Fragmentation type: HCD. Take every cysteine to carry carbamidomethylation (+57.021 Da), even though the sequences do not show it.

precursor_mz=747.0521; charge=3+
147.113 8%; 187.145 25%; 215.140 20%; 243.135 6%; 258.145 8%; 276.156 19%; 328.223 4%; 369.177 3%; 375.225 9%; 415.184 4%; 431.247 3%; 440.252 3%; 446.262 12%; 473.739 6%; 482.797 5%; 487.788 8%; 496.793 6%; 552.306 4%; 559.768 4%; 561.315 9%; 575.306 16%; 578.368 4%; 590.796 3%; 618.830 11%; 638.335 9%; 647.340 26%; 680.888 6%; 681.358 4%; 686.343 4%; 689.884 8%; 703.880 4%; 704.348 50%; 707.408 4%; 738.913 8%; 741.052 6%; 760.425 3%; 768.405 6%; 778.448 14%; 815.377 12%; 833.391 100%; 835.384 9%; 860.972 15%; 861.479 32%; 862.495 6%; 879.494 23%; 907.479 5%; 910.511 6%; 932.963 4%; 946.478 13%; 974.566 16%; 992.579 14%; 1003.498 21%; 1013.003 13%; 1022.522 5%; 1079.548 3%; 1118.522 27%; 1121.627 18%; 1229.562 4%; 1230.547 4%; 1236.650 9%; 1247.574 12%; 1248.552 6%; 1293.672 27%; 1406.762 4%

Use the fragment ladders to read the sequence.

Converting the precursor at m/z 747.0521 (3+) to neutral mass gives 2238.134 Da.

y ladder, read from the C-terminal end, beginning with water plus a proton (19.018):
y1 147.113: +128.095 = K
y2 276.156: +129.043 = E
y3 375.225: +99.069 = V
y4 446.262: +71.037 = A
y5 575.306: +129.044 = E
y6 704.348: +129.042 = E
y7 833.391: +129.043 = E
y8 946.478: +113.087 = L/I
y9 1003.498: +57.020 = G
y10 1118.522: +115.024 = D
y11 1247.574: +129.052 = E
From the final y ion to the full peptide (MH+): 991.57 = residues not identified by this step

The b series is read from the N-terminus and starts from a proton (1.007):
b2 215.140: +214.133 = a gap that fits L/I + T (order open)
b3 328.223: +113.083 = L/I
b5 578.368: +250.145 = a gap that fits H + L/I (order open)
b6 707.408: +129.040 = E
b7 778.448: +71.040 = A
b8 879.494: +101.046 = T
b9 992.579: +113.085 = L/I
b10 1121.627: +129.048 = E
b11 1236.650: +115.023 = D
b12 1293.672: +57.022 = G
b13 1406.762: +113.090 = L/I

That gives [214.133 Da]L[250.145 Da]EATLEDGLEEEAVEK; these steps do not settle the rest. Mass does not tell L from I, so L stands for either.

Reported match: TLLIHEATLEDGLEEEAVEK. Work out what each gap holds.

Gap 214.133 -> TL (214.132)
Gap 250.145 -> IH (250.143)
Calculated mass 2238.127 Da; observed 2238.134 Da.

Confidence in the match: confident
Assigned peaks:
  833.391 y7
  704.348 y6
  861.479 b8-H2O
  1118.522 y10
  1293.672 b12
  647.340 b12++
  187.145 a2
  879.494 b8
  1003.498 y9
  215.140 b2
  276.156 y2
  1121.627 b10
  974.566 b9-H2O
  575.306 y5
  778.448 b7
  992.579 b9
  946.478 y8
  1013.003 y18++
  446.262 y4
  1247.574 y11
  815.377 y7-H2O
  618.830 b11++
  638.335 b12-H2O++
  561.315 b10++
  375.225 y3
  1236.650 b11
  147.113 y1
  487.788 b9-H2O++
  258.145 y2-H2O
  473.739 y8++
  768.405 b14++
  496.793 b9++
  741.052 parent-H2O+++
  243.135 LE internal
  1406.762 b13
  578.368 b5
  415.184 LEDG internal
  328.223 b3
  559.768 y10++
  1229.562 y11-H2O
  686.343 y6-H2O
  932.963 b17++
  1230.547 y11-NH3
  552.306 b10-H2O++
  703.880 b13++
  707.408 b6
  440.252 b8++
  431.247 b8-H2O++